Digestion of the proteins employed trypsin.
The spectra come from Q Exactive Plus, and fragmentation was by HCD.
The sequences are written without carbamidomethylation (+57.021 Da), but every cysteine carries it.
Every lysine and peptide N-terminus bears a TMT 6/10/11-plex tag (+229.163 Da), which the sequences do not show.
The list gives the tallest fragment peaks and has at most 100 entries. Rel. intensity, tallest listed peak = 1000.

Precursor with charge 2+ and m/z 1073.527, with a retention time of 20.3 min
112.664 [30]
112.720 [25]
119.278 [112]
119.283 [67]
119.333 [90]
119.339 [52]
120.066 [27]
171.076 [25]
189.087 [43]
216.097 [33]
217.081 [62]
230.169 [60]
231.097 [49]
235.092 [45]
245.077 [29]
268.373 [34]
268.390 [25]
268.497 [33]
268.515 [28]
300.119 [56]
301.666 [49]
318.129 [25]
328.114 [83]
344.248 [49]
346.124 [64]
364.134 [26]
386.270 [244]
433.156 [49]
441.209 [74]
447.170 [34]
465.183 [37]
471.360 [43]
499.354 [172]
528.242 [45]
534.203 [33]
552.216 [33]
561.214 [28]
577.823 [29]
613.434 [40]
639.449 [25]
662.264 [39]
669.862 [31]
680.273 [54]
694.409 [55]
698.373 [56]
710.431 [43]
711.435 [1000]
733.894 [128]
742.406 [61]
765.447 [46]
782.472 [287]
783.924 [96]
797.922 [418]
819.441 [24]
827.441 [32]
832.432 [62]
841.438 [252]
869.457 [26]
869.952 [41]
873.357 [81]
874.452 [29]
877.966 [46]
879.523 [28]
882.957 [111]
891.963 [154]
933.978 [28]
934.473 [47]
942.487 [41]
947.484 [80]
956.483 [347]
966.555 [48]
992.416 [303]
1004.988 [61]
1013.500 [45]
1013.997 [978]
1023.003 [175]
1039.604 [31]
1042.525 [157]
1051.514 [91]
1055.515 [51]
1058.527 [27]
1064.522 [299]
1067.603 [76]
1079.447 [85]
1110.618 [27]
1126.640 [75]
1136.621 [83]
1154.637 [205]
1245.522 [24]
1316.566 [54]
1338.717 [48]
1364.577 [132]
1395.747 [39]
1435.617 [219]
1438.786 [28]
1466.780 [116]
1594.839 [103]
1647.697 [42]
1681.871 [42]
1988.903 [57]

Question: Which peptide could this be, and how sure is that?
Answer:
1. RLPDAPSTSPSGAQSTEDT [99%]

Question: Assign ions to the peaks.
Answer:
120.066,y1
171.076,int(ST-H2O)
189.087,int(ST)
216.097,int(QS)
217.081,y2-H2O
230.169,cleaved tag
231.097,int(TE)
235.092,y2
245.077,int(ED)
300.119,int(STE-H2O)
318.129,int(STE)
346.124,y3-H2O
364.134,y3
386.270,b1
433.156,int(STED)
441.209,int(PSGAQ)
447.170,y4-H2O
465.183,y4
471.360,a2
499.354,b2
528.242,int(PSGAQS)
534.203,y5-H2O
552.216,y5
577.823,b9^2
662.264,y6-H2O
669.862,b11^2
680.273,y6
694.409,b4-NH3
698.373,b12^2
711.435,b4
733.894,b13^2
765.447,b5-NH3
782.472,b5
797.922,b14^2
832.432,b15-H2O^2
841.438,b15^2
879.523,b6
882.957,b16-H2O^2
891.963,b16^2
947.484,b17-H2O^2
956.483,b17^2
966.555,b7
992.416,y10
1004.988,b18-H2O^2
1013.997,b18^2
1039.604,a8
1064.522,precursor-H2O^2
1067.603,b8
1079.447,y11
1126.640,a9
1136.621,b9-H2O
1154.637,b9
1338.717,b11
1364.577,y14
1395.747,b12
1435.617,y15
1438.786,a13
1466.780,b13
1594.839,b14
1647.697,y17
1681.871,b15

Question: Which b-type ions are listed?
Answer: b1, b2, b4, b5, b6, b7, b8, b9, b11, b12, b13, b14, b15, b16, b17 and b18.

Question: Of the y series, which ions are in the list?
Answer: y1, y2, y3, y4, y5, y6, y10, y11, y14, y15 and y17.

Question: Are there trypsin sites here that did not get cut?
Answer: missed=1; after R1.